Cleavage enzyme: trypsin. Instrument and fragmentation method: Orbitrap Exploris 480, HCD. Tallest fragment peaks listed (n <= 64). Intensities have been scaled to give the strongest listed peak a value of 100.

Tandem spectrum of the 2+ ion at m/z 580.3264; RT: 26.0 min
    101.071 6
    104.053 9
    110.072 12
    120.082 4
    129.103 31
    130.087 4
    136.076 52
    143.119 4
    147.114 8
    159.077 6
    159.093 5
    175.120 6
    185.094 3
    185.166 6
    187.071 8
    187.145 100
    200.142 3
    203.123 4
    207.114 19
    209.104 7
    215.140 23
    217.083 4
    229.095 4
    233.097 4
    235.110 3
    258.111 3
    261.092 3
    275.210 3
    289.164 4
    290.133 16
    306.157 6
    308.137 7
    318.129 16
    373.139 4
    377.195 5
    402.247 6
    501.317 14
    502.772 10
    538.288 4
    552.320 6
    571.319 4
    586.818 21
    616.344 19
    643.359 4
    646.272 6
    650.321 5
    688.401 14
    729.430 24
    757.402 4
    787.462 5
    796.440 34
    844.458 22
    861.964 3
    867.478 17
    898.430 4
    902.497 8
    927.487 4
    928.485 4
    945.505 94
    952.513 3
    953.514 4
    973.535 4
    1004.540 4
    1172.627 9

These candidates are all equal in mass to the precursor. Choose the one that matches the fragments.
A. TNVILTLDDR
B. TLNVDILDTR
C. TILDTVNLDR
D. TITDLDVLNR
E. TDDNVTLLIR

Answer: D
Looking at matched b and y ions, we get 1 for A, 3 for B, 6 for C, 9 for D and 3 for E.

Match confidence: very strong
Annotation: 187.145: a2, 945.505: y8, 729.430: y6, 215.140: b2, 844.458: y7, 616.344: y5, 501.317: y4, 175.120: y1, 402.247: y3, 217.083: TD internal, 928.485: y8-NH3, 571.319: p-H2O^2, 289.164: y2, 927.487: y8-H2O
Likely interfering peptide: MWVNDYNNLPAHAPFGGYKK, 4+, precursor 581.29. Ions: 147.114: y1, 275.210: y2, 318.129: b2, 552.320: y5, 646.272: b5, 796.440: y7, 867.478: y8, 1004.540: y9, 1172.627: y11